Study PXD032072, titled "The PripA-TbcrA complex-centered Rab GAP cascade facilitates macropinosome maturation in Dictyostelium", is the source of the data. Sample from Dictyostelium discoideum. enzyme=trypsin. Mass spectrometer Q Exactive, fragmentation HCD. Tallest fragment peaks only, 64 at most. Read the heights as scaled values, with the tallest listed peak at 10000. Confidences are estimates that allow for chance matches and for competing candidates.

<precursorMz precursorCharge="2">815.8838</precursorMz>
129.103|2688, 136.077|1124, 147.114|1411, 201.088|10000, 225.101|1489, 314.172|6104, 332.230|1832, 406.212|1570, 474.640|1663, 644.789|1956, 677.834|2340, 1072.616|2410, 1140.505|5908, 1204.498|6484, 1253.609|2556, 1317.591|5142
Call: EAIIGTM[Oxidation]SNEYC[Carbamidomethyl]VK
Certainty: 90%
Mods: oxidation on M7 and carbamidomethylation on C12
Matched intensity: 74%
From protein: PH domain-containing protein DDB_G0275795 (DDB_G0275795, Q1ZXL0)
Protein positions: 732-745
Species: Dictyostelium discoideum
Interpreted peaks: 129.103 y1-H2O, 136.077 imm Y, 147.114 y1, 201.088 b2, 314.172 b3, 406.212 y3, 1140.505 y10-CH4SO, 1204.498 y10, 1317.591 y11